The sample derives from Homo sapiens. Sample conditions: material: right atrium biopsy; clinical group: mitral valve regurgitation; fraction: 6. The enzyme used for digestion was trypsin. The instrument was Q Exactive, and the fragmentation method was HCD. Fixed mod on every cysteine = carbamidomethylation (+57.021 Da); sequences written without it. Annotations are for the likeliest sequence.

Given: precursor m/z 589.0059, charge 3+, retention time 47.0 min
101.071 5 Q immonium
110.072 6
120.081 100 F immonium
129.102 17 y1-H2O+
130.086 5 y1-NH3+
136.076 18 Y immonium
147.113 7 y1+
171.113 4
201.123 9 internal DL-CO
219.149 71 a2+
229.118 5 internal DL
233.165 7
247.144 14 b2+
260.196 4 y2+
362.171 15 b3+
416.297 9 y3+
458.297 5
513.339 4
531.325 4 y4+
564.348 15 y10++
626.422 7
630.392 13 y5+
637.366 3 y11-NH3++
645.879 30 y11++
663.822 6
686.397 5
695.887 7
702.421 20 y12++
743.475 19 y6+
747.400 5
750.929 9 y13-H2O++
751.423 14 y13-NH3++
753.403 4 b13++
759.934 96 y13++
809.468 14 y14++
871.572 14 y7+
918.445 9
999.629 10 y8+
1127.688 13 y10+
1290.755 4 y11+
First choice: FVDLYGAQKIVDRLK (0.99)
Error: +1.4 ppm
Matched intensity: 90%
Cleavages seen: 13 of 14
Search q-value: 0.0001
Neutral mass: 1763.996 Da